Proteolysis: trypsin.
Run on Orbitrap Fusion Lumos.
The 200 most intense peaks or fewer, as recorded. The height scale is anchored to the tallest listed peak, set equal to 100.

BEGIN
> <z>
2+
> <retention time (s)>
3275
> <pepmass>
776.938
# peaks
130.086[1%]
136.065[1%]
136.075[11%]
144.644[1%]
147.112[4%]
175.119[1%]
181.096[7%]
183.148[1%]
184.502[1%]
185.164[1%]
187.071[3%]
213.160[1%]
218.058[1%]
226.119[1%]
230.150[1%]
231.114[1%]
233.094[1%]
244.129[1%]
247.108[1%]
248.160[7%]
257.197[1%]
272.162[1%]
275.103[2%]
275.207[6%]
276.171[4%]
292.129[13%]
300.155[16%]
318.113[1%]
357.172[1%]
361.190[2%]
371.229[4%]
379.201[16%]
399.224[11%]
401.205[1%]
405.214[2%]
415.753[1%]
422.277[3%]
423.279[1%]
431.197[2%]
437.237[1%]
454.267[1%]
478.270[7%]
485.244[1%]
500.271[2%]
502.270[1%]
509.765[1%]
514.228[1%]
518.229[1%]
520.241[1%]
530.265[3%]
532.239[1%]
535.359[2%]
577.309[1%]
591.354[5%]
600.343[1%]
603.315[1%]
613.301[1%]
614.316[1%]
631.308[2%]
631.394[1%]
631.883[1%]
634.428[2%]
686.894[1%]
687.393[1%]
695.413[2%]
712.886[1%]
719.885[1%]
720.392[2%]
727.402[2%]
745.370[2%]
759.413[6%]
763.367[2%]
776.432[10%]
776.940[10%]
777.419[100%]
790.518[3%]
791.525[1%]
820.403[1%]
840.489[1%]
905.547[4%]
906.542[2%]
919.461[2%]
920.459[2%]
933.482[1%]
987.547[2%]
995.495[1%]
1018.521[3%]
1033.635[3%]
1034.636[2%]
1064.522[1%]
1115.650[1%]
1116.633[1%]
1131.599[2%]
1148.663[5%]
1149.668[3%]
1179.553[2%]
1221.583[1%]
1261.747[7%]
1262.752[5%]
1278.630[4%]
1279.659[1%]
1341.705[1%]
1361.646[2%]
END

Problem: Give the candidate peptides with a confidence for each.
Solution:
1. YQLDKDGVVLFKK [99%]

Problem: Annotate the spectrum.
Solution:
| m/z | ion |
|---|---|
| 130.086 | y1-NH3 |
| 136.075 | Y immonium |
| 147.112 | y1 |
| 257.197 | y2-H2O |
| 275.103 | b2-NH3 |
| 275.207 | y2 |
| 292.129 | b2 |
| 405.214 | b3 |
| 422.277 | y3 |
| 423.279 | y3 isotope |
| 509.765 | b9²⁺ |
| 520.241 | b4 |
| 535.359 | y4 |
| 631.308 | b5-NH3 |
| 634.428 | y5 |
| 686.894 | y12-NH3²⁺ |
| 687.393 | y12-NH3²⁺ isotope |
| 695.413 | y12²⁺ |
| 763.367 | b6 |
| 776.940 | precursor²⁺ |
| 790.518 | y7 |
| 791.525 | y7 isotope |
| 905.547 | y8 |
| 919.461 | b8 |
| 920.459 | b8 isotope |
| 1018.521 | b9 |
| 1033.635 | y9 |
| 1034.636 | y9 isotope |
| 1131.599 | b10 |
| 1148.663 | y10 |
| 1149.668 | y10 isotope |
| 1261.747 | y11 |
| 1262.752 | y11 isotope |

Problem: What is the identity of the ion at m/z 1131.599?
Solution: m/z 1131.599 = b10; the first 10 residues (YQLDKDGVVL), charge 1+.